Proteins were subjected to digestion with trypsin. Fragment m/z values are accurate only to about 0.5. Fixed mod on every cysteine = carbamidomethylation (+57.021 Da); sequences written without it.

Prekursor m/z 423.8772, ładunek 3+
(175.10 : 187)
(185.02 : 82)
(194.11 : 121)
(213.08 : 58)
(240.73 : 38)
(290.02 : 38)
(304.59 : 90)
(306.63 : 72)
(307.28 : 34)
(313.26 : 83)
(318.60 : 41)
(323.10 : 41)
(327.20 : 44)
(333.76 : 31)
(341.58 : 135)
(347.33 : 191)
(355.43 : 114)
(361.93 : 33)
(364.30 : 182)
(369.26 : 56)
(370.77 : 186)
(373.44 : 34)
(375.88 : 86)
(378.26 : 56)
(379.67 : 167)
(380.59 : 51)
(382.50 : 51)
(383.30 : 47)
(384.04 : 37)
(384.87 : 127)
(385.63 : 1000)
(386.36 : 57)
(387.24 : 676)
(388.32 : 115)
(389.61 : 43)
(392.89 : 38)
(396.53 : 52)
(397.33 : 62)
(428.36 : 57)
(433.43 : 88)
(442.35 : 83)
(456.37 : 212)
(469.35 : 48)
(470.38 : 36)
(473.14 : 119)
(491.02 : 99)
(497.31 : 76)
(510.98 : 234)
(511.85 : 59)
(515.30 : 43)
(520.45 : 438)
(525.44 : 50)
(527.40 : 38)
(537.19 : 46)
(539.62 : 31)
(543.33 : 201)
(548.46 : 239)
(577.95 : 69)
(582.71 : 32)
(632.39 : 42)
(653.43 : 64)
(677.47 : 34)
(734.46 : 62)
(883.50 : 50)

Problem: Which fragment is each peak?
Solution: 385.63 = y10^3+; 387.24 = y3; 520.45 = y9^2+; 548.46 = b10^2+; 456.37 = y8^2+; 543.33 = y5; 347.33 = y9^3+; 175.10 = y1; 364.30 = b6^2+; 194.11 = y3^2+; 388.32 = y3 iso1; 355.43 = b6-H2O^2+; 491.02 = b9^2+; 304.59 = y8^3+; 433.43 = b8-H2O^2+; 442.35 = b8^2+; 497.31 = b4-H2O; 577.95 = y10^2+; 213.08 = b2-H2O; 378.26 = y7^2+; 883.50 = b8; 515.30 = b4; 392.89 = b7^2+

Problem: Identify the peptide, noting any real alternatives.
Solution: DDKRPDGVPDR
Conf.: near certain

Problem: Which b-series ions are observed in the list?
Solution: b4, b6, b7, b8, b9 and b10.